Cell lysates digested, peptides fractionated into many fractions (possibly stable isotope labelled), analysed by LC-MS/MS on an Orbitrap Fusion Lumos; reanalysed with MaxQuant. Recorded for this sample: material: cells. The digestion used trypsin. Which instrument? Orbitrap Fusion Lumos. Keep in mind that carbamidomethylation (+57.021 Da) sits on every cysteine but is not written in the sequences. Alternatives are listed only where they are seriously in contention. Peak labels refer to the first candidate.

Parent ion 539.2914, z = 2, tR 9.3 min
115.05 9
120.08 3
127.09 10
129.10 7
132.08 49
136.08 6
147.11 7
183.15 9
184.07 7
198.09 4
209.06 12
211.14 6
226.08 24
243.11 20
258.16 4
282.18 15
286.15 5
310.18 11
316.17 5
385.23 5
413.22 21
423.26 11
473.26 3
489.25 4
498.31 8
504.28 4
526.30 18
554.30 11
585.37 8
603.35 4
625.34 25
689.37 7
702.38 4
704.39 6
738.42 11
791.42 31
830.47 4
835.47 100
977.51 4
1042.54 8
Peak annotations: y1-H2O = 129.10, immonium Y = 136.08, y1 = 147.11, internal PI-CO = 183.15, internal PI = 211.14, b2-NH3 = 226.08, b2 = 243.11, internal PIA = 282.18, y2 = 310.18, internal IAM = 316.17, internal PIAM = 413.22, y3 = 423.26, internal PIAML = 526.30, y4 = 554.30, y5 = 625.34, internal PIAMLY = 689.37, y6 = 738.42, y7 = 835.47
Best match: NQPIAMLYK (confidence 99%)
Elemental formula: C49H80N12O13S
Calculated mass: 1076.5689 Da
Error: -0.6 ppm
Intensity explained: 62%
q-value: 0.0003
Neutral mass: 1076.568 Da
Order not shown by the fragments: N1-Q2